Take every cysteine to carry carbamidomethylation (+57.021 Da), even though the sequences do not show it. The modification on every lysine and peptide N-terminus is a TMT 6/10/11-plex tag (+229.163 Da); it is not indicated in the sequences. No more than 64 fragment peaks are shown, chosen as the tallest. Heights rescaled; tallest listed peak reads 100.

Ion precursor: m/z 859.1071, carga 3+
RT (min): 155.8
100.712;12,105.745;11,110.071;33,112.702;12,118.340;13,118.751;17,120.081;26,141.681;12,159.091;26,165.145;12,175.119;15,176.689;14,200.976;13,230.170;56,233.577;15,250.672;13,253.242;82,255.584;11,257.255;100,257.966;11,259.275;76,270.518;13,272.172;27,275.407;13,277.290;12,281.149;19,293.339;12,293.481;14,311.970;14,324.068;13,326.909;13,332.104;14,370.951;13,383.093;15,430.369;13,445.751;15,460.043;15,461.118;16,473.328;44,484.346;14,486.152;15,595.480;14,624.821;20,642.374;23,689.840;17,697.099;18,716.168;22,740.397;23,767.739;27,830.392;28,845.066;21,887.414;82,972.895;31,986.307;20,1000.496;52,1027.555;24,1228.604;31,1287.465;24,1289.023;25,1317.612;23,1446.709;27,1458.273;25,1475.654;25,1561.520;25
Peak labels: y1 (175.119), y2 (272.172), b10 (830.392), b11 (887.414), b12 (1000.496), b14 (1228.604), y6-NH3 (740.397), imm F (120.081), intact tag (230.170)
Top hit: GGGGGGGSGGGLLDSGFEGLLESRPR, probability 60%
Measured neutral mass: 2574.299 Da

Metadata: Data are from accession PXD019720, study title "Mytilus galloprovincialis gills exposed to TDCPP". organism=Mytilus galloprovincialis. Experimental condition: run type: fraction series; material: gills; mixed conditions: control, solvent control (acetone) and TDCPP 10 µg/L at 7 and 28 days; extract: high pH reversed-phase peptide fraction; fraction: fraction 5. Proteins were proteolysed with trypsin. Data were collected on LTQ Orbitrap Elite.